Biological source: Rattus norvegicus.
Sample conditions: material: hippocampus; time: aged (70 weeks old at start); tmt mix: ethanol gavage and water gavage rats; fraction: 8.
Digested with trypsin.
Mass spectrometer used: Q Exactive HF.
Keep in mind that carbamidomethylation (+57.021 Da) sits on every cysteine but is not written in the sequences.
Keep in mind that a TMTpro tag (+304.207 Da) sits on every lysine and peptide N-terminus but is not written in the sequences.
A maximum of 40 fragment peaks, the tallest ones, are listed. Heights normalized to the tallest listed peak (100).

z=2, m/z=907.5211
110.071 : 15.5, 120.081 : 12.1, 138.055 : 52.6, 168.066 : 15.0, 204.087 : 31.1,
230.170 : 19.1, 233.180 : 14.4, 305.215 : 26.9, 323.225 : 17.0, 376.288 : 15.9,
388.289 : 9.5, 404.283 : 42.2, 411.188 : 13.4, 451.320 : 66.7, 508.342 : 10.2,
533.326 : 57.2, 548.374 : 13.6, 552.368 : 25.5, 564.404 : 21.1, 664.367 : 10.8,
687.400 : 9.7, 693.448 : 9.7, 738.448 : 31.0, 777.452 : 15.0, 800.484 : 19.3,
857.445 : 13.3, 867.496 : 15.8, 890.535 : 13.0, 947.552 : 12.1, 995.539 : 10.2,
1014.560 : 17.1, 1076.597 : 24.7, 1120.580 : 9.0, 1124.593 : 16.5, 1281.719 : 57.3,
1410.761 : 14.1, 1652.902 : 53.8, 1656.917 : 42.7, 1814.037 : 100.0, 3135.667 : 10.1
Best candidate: VEPGLFEWTK (confident, 99%)
Error: +0.3 ppm | Observed mass: 1813.028 Da
Peaks accounted for: y1 = 451.320, y2 = 552.368, y3 = 738.448, y4 = 867.496, y5 = 1014.560, y8 = 1281.719, y9 = 1410.761, b1 = 404.283, b2 = 533.326, b4 = 687.400, b5 = 800.484, b6 = 947.552, b7 = 1076.597, a1 = 376.288, precursor = 1814.037, imm. F = 120.081, cleaved tag = 305.215